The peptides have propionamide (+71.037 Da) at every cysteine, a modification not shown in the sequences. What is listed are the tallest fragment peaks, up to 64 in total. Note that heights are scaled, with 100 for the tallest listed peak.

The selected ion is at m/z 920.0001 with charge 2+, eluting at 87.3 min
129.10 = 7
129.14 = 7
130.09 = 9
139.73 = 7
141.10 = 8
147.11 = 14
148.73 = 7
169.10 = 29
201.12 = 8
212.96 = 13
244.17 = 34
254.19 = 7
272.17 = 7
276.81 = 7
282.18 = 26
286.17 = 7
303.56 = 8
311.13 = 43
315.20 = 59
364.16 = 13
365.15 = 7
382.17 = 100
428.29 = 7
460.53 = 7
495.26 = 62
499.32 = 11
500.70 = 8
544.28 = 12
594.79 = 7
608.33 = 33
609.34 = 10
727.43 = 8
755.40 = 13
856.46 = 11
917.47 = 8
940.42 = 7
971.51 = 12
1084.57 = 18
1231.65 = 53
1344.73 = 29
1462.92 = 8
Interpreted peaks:
- y_1-H2O, 129.10
- y_1-NH3, 130.09
- internal AP-CO, 141.10
- y_1, 147.11
- internal AP, 169.10
- y_2, 244.17
- internal PAI, 282.18
- b_3, 311.13
- y_3, 315.20
- b_4-H2O, 364.16
- b_4-NH3, 365.15
- b_4, 382.17
- y_4, 428.29
- b_5, 495.26
- y_5, 499.32
- b_6, 608.33
- y_7, 727.43
- b_7, 755.40
- y_8, 856.46
- y_9, 971.51
- y_10, 1084.57
- y_11, 1231.65
- y_12, 1344.73
Putative IDs:
1. [Formyl]-NAPAIIFIDELDAIAPK [90%]
Mods: formylation on the N-terminus
Calculated mass: 1837.9826 Da
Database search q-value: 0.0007
Protein: Transitional endoplasmic reticulum ATPase (VCP, Q3ZBT1)
Location: 296-312
Taxon: Bos taurus
Measured neutral mass: 1837.986 Da
Order taken from the database: N1-P3, L11-D12

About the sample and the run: The sample was sourced from Bos taurus. Conditions of this sample: strain: German Holstein; material: kidney cortex and medulla; medium: total mixed ration, 15% crude protein. Proteolytic enzyme: trypsin. Spectrometer: Q Exactive HF.